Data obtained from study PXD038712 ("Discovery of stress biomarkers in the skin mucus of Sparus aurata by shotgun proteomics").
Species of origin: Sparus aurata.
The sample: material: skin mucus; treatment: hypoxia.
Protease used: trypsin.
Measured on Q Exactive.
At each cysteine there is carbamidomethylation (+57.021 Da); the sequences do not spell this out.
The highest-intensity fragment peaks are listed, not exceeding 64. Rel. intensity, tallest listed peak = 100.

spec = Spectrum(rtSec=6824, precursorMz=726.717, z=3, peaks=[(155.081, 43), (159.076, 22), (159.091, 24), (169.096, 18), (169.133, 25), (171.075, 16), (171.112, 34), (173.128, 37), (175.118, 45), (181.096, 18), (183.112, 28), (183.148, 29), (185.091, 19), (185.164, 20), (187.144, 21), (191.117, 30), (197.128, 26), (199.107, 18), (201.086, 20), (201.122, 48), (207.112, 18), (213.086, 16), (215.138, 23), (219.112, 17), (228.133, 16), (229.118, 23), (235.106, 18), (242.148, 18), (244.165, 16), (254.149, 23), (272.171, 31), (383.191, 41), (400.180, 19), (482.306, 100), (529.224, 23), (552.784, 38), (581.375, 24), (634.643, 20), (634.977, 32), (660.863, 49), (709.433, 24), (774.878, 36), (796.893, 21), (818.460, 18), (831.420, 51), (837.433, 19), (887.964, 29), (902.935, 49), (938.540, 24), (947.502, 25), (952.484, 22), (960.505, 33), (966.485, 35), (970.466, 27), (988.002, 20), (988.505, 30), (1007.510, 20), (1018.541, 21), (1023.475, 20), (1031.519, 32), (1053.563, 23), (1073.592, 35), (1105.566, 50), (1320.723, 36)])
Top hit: STQTEPTLPGLDTQQVPLPR
Assignment confidence: 0.90
Modifications: none; Theoretical neutral mass: 2177.1328 Da; Intensity explained: 25%; Taxon: Sparus aurata
Annotated peaks:
ion	m/z
y4	482.306
y12^2	660.863
y1	175.118
int PGLD	383.191
y12	1320.723
y2	272.171
y6	709.433
y5	581.375
y8	938.540
b5-18	529.224
y9	1053.563
b4-18	400.180
b2-18	171.075